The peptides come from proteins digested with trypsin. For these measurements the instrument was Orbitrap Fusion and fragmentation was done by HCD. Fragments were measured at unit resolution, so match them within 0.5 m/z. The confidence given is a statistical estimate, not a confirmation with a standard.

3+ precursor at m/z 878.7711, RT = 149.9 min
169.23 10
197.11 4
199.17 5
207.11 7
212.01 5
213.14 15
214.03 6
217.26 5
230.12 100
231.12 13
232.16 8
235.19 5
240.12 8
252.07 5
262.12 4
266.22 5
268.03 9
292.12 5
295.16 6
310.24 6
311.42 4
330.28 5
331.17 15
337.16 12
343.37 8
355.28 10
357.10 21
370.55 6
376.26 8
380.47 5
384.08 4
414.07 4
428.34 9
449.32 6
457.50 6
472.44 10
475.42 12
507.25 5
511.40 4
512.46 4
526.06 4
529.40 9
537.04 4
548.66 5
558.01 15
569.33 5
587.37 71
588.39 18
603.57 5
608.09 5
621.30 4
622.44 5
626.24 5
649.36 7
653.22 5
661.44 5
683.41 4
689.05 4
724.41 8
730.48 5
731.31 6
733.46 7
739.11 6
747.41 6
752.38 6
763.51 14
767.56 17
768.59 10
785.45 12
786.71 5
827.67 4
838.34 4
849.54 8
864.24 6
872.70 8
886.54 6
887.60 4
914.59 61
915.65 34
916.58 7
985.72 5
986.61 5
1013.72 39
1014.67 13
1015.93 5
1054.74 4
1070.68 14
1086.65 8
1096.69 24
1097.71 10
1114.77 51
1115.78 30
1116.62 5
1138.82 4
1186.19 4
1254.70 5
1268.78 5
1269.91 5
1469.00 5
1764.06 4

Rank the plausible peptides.
[TMT6plex]-LEDPTEVTPGLSFFNPVC[Carbamidomethyl]ATPN (very high, 99%)

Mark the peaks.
{"230.12": "y2", "587.37": "b3", "914.59": "b6", "1114.77": "b8", "1013.72": "b7", "915.65": "b6 13C", "1115.78": "b8 13C", "1096.69": "b8-H2O", "588.39": "b3 13C", "767.56": "b5-H2O", "331.17": "y3", "213.14": "y2-NH3", "558.01": "b8++", "1014.67": "b7 13C", "785.45": "b5", "1097.71": "b8-H2O 13C", "472.44": "b2", "768.59": "b5-H2O 13C", "343.37": "b1", "1469.00": "b12", "661.44": "y6", "1268.78": "b10", "569.33": "b3-H2O"}

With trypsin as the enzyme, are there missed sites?
Zero.

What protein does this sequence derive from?
Chromosome-associated kinesin KIF4A (KIF4A, O95239), residues 1142 to 1163; it is shared, with other genes numbering 1.

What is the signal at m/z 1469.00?
Identity of m/z 1469.00: b12 - the first 12 residues (LEDPTEVTPGLS), charge 1+.